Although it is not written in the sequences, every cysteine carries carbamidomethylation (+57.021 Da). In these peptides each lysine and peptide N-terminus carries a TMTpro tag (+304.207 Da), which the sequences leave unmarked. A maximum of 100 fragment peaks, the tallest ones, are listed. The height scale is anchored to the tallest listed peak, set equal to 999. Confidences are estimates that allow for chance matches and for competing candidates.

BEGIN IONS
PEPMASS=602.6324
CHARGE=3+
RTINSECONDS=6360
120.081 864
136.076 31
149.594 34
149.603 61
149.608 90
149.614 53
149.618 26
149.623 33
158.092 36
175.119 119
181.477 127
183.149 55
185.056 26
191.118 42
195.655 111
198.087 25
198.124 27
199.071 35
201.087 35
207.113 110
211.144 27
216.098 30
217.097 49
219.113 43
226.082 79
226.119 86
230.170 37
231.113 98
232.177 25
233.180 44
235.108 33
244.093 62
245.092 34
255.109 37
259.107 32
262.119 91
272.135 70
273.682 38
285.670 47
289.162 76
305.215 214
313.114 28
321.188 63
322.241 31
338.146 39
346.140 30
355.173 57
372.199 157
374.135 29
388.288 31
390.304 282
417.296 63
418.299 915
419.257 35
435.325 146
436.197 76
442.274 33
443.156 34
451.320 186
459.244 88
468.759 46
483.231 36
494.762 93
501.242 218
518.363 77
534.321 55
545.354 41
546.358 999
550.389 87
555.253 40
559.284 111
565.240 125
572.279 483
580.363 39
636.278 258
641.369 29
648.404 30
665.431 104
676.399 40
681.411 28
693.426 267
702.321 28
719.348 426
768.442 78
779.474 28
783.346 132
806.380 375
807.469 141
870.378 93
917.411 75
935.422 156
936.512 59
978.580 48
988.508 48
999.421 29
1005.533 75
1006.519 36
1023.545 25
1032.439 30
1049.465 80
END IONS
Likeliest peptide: IQFNESFAEM(ox)NR (confident, 99%)
Chemical formula: C72[13C]7H121N19[15N]2O25S
Monoisotopic mass: 1804.8739 Da
Share of listed intensity explained: 71%
Bond coverage: 11 of 11
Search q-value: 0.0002
Organism: Mus musculus
Assigned peaks: immonium F at 120.081; y1-NH3 at 158.092; y1 at 175.119; int(FA-CO) at 191.118; int(AE) at 201.087; int(SF-CO) at 207.113; int(NE-CO) at 216.098; int(SF-H2O) at 217.097; int(FA) at 219.113; int(NE-H2O) at 226.082; int(SF) at 235.108; int(NE) at 244.093; int(FN) at 262.119; y2-NH3 at 272.135; y2 at 289.162; intact tag at 305.215; y3-CH4SO at 372.199; a1 at 390.304; b1 at 418.299; y3 at 436.197; y4-CH4SO at 501.242; a2 at 518.363; b2 at 546.358; y4 at 565.240; y5-CH4SO at 572.279; y5 at 636.278; a3 at 665.431; b3-NH3 at 676.399; b3 at 693.426; y6-CH4SO at 719.348; a4 at 779.474; y6 at 783.346; y7-CH4SO at 806.380; b4 at 807.469; y7 at 870.378; y8-CH4SO at 935.422; b5 at 936.512; y8 at 999.421; b6-H2O at 1005.533; b6-NH3 at 1006.519; b6 at 1023.545; y9-CH4SO at 1049.465

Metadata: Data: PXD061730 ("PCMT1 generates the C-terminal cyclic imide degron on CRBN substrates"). Species in the dataset: Homo sapiens and Mus musculus. The study tests whether the enzyme PCMT1 forms the C-terminal cyclic imide degron recognised by cereblon (CRBN), and how PCMT1 and CRBN regulate substrates such as GLUL and PPA1. The deposited runs are high-pH fractions of one TMT-multiplexed proteome of hippocampus from wild-type and Crbn knockout mice, with 4 mice per genotype. Recorded for this sample: run type: fraction series; material: hippocampus; tmt channels: wild type and Crbn knockout mice (4 each); fraction: 10. Digest: trypsin. Fragmentation: HCD; instrument: Orbitrap Eclipse.